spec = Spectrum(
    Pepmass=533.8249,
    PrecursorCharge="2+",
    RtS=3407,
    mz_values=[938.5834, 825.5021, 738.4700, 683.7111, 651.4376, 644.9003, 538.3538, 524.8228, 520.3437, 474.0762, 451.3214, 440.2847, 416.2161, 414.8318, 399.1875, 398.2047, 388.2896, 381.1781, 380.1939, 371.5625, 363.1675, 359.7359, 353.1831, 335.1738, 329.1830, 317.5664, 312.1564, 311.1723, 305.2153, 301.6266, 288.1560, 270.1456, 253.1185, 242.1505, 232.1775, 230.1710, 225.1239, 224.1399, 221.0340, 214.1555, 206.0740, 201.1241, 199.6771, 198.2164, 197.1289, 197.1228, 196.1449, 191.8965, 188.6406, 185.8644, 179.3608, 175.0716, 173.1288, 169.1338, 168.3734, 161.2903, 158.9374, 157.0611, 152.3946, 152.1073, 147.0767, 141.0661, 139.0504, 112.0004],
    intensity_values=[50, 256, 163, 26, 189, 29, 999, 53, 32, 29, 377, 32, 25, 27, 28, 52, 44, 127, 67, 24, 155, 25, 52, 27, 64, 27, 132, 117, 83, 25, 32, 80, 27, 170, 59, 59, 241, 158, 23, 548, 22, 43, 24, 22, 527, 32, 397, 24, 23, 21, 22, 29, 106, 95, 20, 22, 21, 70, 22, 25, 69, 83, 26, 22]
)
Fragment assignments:
451.3214  y1
538.3538  y2
651.4376  y3
738.4700  y4
825.5021  y5
938.5834  y6
242.1505  b2
329.1830  b3
416.2161  b4
520.3437  y2-H2O
224.1399  b2-H2O
225.1239  b2-NH3
311.1723  b3-H2O
312.1564  b3-NH3
398.2047  b4-H2O
399.1875  b4-NH3
214.1555  a2
524.8228  parent-H2O++
147.0767  internal SS-CO
157.0611  internal SS-H2O
173.1288  internal LS-CO
175.0716  internal SS
201.1241  internal LS
270.1456  internal LSS-H2O
288.1560  internal LSS
305.2153  cleaved tag
Putative peptide: QLSSLSK(+304.21)
Confidence: 99%
Modified residues: a TMTpro tag on K7 | Elemental formula: C40[13C]7H84N10[15N]2O15 | Matched intensity: 64% | Backbone bonds with an ion: 6 of 6 | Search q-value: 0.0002

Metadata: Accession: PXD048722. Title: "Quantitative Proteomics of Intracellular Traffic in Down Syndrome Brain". In terms of species, the sample is from Mus musculus. The study asks whether chronic fluoxetine treatment in young adulthood changes the synaptic proteome of the cerebral cortex in the Ts65Dn Down syndrome mouse model compared with euploid littermates. Male trisomic and euploid mice received fluoxetine or water from 28 to 88 days of age (4 per group), and synaptic fractions were compared by multiplexed quantitative proteomics. Experimental condition: strain: Ts65Dn x B6C3F1 offspring; material: cerebral cortex synaptic fraction; extract: Triton-insoluble synaptic fraction. The sample was digested using trypsin. Which instrument? Orbitrap Fusion.